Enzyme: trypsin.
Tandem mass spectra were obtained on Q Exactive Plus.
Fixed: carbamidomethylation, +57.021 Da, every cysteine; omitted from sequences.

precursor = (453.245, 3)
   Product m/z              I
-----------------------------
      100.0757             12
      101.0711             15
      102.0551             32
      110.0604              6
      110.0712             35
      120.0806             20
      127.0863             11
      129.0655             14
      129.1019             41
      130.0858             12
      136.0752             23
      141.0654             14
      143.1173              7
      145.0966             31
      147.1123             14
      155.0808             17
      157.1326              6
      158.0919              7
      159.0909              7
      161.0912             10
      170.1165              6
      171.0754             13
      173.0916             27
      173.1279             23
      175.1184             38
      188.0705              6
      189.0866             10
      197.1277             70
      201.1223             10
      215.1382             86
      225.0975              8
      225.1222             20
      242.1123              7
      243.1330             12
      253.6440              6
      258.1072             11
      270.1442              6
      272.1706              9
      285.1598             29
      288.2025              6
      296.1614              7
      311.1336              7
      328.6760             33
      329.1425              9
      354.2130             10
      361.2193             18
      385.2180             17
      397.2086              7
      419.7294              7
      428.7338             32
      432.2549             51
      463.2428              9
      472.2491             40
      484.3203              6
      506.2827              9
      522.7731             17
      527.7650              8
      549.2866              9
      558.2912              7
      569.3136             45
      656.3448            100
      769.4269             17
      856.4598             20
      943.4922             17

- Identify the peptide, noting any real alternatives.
  ELATSSISHASVR
Assignment confidence: 90%

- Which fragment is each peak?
  y6+ (656.3448); a2+ (215.1382); y4+ (432.2549); y5+ (569.3136); y9++ (472.2491); y1+ (175.1184); H immonium (110.0712); y6++ (328.6760); a1+ (102.0551); y8++ (428.7338); internal AT-CO (145.0966); y5++ (285.1598); internal AT (173.0916); internal SI-CO (173.1279); b2-H2O+ (225.1222); y8+ (856.4598); y3+ (361.2193); y9+ (943.4922); y10++ (522.7731); y7++ (385.2180); internal AT-H2O (155.0808); y7+ (769.4269); internal TS-H2O (171.0754); b2+ (243.1330); internal TS-CO (161.0912); internal SI (201.1223); internal TS (189.0866); y9-H2O++ (463.2428); y11-H2O++ (549.2866); internal SH (225.0975); b4-H2O+ (397.2086); b3-H2O+ (296.1614); y11++ (558.2912); y8-H2O++ (419.7294); y1-NH3+ (158.0919)

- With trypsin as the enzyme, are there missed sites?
  Zero.

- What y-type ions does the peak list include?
  y1, y3, y4, y5, y6, y7, y8, y9, y10 and y11.

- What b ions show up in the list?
  b2.